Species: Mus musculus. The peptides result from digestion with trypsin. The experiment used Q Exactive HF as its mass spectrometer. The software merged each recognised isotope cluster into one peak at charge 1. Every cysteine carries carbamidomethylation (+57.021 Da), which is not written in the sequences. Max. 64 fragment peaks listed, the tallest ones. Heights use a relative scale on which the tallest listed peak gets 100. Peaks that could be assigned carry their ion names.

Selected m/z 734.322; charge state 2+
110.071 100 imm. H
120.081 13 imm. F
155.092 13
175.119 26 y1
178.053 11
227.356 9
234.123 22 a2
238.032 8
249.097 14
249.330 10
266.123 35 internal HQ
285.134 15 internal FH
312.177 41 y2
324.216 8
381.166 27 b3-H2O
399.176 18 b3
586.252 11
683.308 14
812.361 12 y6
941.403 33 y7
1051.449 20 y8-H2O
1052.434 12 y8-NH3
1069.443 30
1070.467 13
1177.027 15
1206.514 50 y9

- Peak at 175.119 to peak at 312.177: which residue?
  With a residue mass of 137.059, histidine (H) matches the gap of 137.058.

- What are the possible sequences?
  NFHQEENQEHR - near certain

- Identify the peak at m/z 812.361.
  Ion y6 is the peak at m/z 812.361: the last 6 residues (ENQEHR), charge 1+.

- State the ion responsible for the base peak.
  Ion: imm. H. m/z: 110.071. Corresponds to the immonium ion of histidine.

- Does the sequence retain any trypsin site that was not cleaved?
  No, none.

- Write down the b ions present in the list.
  b3.